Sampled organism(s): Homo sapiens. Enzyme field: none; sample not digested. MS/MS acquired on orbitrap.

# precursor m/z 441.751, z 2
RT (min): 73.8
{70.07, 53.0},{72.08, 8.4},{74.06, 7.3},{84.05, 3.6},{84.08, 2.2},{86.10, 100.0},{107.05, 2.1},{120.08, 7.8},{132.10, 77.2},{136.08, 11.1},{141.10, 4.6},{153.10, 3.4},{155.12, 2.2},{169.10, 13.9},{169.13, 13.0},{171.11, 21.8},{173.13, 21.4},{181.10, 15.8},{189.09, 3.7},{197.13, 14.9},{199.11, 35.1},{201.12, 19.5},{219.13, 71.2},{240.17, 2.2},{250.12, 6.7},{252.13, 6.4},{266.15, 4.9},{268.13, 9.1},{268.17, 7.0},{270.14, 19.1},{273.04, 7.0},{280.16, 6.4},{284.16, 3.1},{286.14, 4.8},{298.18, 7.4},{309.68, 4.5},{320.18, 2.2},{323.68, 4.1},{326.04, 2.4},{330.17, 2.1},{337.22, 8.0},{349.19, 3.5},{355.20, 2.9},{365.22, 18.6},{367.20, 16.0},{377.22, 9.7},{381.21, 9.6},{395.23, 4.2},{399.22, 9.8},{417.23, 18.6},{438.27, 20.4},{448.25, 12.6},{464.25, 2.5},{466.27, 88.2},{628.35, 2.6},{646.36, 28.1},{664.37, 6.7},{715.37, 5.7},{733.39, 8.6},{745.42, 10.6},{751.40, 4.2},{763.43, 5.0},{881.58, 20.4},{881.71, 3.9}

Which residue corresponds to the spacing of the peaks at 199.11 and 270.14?
The separation is 71.03, consistent with alanine (A) at residue mass 71.04.

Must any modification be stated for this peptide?
None.

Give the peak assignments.
132.10 -> y1, 219.13 -> y2, 320.18 -> y3, 417.23 -> y4, 199.11 -> b2, 270.14 -> b3, 367.20 -> b4, 466.27 -> b5, 664.37 -> b7, 751.40 -> b8, 201.12 -> y2-H2O, 399.22 -> y4-H2O, 763.43 -> y8-H2O, 181.10 -> b2-H2O, 252.13 -> b3-H2O, 349.19 -> b4-H2O, 448.25 -> b5-H2O, 646.36 -> b7-H2O, 733.39 -> b8-H2O, 74.06 -> a1, 171.11 -> a2, 438.27 -> a5, 141.10 -> internal PA-CO, 169.10 -> internal PA, 169.13 -> internal PV-CO, 189.09 -> internal TS, 197.13 -> internal PV, 266.15 -> internal PAP, 268.13 -> internal PTS-H2O, 268.17 -> internal APV, 280.16 -> internal VPT-H2O, 286.14 -> internal PTS, 298.18 -> internal VPT, 365.22 -> internal PAPV, 395.23 -> internal PVPT, 70.07 -> Imm-P, 72.08 -> Imm-V, 86.10 -> Imm-L/I

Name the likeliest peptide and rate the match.
TPAPVPTSL
Certainty: 99%

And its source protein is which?
Splicing factor, arginine/serine-rich 19 (SCAF1, Q9H7N4), residues 1147 to 1155.